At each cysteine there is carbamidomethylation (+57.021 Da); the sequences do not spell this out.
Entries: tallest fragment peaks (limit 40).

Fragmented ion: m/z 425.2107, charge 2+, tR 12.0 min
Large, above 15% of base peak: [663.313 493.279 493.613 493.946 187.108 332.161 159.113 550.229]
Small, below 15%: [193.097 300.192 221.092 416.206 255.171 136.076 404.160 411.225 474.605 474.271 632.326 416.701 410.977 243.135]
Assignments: 550.23 (y4), 663.31 (y5), 332.16 (y5²⁺), 187.11 (b2), 300.19 (b3), 404.16 (y3-NH3), 411.23 (b4-H2O), 159.11 (a2), 416.21 (prec-H2O²⁺), 416.70 (prec-NH3²⁺), 243.14 (int. LE)
Ranked matches: {"SVLENCK": 0.75, "another sequence or form": 0.25}
Measured neutral mass: 848.407 Da

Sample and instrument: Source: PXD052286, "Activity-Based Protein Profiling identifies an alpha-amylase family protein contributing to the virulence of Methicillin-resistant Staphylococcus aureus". Sample source (organism): Staphylococcus aureus. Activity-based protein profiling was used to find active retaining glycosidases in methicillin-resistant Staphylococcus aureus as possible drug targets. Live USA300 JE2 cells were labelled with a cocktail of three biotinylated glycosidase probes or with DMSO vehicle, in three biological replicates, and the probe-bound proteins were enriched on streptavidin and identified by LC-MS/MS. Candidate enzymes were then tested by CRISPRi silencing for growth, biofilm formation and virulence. Conditions of this sample: strain: USA300 JE2; material: cells; medium: tryptic soy agar with 100 mM MgCl2; time: 24 h growth; extract: streptavidin enrichment of probe-labelled proteins. The enzyme used for digestion was trypsin. Acquired on LTQ Orbitrap with CID.